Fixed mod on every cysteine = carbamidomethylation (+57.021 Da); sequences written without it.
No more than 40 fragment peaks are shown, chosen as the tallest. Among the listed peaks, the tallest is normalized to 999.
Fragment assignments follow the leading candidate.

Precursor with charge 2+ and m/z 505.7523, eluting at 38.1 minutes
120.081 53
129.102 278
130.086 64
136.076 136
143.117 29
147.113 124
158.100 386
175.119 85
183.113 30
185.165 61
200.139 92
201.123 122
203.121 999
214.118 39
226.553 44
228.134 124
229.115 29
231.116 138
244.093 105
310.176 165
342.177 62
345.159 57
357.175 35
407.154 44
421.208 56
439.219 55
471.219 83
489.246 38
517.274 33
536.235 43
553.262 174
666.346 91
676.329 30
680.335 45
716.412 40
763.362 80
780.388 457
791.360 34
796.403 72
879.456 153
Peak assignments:
a2 203.121
y6 780.388
y1-H2O 129.102
y4 553.262
y2 310.176
y7 879.456
b2 231.116
imm. Y 136.076
internal NI 228.134
y1 147.113
internal NE 244.093
internal NI-CO 200.139
y5 666.346
internal NINE 471.219
y6-NH3 763.362
y1-NH3 130.086
internal NIN 342.177
b3 345.159
y3-H2O 421.208
y3 439.219
internal NEY 407.154
y4-NH3 536.235
internal VN 214.118
internal INE 357.175
Candidates, best first:
- MVNINEYK 99%
Elemental formula: C44H71N11O14S; Error: -0.2 ppm; Share of listed intensity explained: 76%; Backbone bonds with an ion: 7 of 7; From protein: Glutamine-dependent NAD(+) synthetase (nadE, H9UAS8); Organism: Fervidobacterium pennivorans; Neutral mass: 1009.490 Da

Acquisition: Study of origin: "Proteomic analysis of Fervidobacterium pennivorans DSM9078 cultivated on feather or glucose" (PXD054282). Taxon: Fervidobacterium pennivorans DSM 9078. Experimental condition: strain: DSM 9078; genome: CP003260. Proteolysis was carried out with trypsin. Run on Orbitrap Exploris 480.